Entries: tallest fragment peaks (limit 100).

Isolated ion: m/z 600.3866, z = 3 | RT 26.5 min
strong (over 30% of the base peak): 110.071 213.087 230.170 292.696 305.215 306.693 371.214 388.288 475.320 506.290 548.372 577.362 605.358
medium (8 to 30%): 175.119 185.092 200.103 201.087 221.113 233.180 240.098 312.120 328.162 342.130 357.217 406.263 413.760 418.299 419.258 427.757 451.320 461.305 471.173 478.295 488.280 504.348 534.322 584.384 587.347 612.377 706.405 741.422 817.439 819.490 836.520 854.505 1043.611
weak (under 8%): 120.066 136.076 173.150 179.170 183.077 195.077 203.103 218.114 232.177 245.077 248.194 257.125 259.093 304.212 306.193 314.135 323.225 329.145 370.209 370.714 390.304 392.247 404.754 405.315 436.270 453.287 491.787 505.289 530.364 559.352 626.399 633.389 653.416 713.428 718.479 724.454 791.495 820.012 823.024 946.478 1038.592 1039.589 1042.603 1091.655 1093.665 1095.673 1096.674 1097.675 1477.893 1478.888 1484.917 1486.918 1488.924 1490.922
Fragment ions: y1 +K[TMTpro] at 451.320, y2 +P at 548.372, b1 +[TMTpro]-T at 406.263, b2 +Q at 534.322, b3 +A at 605.358, b4 +T at 706.405, b5 +L at 819.490, b6^2+ +K[TMTpro] at 626.399, y2-18 at 530.364, b3-18 at 587.347, a3 at 577.362, a5 at 791.495, tag ion at 305.215
Match: [TMTpro]-TQATLK[TMTpro]PK[TMTpro] 0.99
Elemental formula: C63[13C]21H146N14[15N]6O21
Matched intensity: 22%
Backbone bonds with an ion: 7 of 7
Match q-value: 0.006
Protein: 28S rRNA (cytosine(4447)-C(5))-methyltransferase (NOP2, P46087)
Position in protein: 736-743
Protein's organism: Homo sapiens
Residues the ladder does not order: none

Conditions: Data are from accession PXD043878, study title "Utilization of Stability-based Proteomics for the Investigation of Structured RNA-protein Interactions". Derived from Homo sapiens. Experimental condition: strain: LNCaP; material: nuclear lysate. Proteolysis: trypsin. Spectra from Orbitrap Exploris 480, fragmentation method HCD.